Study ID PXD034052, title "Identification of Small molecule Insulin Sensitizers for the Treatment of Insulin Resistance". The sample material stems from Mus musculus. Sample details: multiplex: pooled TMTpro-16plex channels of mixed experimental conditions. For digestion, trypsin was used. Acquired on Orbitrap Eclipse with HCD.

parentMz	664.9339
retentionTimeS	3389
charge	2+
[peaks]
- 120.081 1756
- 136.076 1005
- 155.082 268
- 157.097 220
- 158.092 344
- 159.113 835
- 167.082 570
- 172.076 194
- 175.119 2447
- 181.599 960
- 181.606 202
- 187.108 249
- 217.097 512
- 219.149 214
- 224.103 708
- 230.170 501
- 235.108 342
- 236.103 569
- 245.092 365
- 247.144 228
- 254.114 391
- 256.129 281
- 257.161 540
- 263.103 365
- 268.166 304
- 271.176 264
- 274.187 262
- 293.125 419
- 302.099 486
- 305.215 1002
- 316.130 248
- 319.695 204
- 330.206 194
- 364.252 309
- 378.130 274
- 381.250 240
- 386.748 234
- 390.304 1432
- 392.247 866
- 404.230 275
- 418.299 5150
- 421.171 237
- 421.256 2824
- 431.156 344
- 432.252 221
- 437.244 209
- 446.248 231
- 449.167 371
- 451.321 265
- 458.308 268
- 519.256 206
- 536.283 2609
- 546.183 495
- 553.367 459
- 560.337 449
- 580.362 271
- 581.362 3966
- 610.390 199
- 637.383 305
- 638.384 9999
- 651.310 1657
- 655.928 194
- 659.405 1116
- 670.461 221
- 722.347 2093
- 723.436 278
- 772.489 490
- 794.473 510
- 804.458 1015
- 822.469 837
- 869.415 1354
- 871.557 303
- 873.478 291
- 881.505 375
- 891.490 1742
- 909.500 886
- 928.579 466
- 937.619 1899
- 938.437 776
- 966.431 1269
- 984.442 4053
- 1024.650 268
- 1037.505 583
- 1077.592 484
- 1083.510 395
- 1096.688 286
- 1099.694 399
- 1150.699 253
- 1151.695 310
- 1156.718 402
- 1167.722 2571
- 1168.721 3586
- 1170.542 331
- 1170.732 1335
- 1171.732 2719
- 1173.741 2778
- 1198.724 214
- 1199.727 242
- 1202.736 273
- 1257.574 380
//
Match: (tmtpro)-SPAVIVGLLR
Probability: 0.80
Neutral mass: 1327.853 Da
Fragment assignments: {"y_1": 175.119, "y_4": 458.308, "y_6": 670.461, "y_9": 937.619, "b_1": 392.247, "b_3": 560.337, "b_4": 659.405, "b_5": 772.489, "b_6": 871.557, "b_7": 928.579, "y_1-17": 158.092, "y_2-17": 271.176, "a_1": 364.252, "prec-18^2": 655.928, "whole tag": 305.215}